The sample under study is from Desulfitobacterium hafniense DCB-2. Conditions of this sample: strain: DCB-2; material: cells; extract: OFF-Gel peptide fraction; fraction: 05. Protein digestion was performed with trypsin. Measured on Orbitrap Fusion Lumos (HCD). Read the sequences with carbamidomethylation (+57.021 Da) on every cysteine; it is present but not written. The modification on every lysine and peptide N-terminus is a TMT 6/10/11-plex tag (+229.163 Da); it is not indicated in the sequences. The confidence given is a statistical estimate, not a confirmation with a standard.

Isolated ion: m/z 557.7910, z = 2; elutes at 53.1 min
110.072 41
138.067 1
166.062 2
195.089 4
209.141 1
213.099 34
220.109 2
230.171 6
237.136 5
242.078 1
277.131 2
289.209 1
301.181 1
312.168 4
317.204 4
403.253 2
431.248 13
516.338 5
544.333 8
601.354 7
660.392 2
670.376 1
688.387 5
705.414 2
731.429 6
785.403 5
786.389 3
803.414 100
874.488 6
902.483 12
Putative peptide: SNLGSDVHG
How sure: near certain, 99%
Other possibilities: none
Modified residues: only the fixed ones; Formula: C43[13C]4H76N13[15N]O17; Monoisotopic mass: 1113.5617 Da; Intensity explained: 94%; Backbone bonds with an ion: 7 of 8; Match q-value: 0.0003; Measured neutral mass: 1113.567 Da; Residues whose order the peaks leave open: H8-G9
Ions assigned:
213.099 y2
312.168 y3
317.204 b1
431.248 b2
544.333 b3
601.354 b4
688.387 b5
803.414 b6
902.483 b7
195.089 y2-18
670.376 b5-18
785.403 b6-18
786.389 b6-17
289.209 a1
403.253 a2
516.338 a3
660.392 a5
874.488 a7
209.141 internal VH-28
237.136 internal VH
110.072 imm H
230.171 tag ion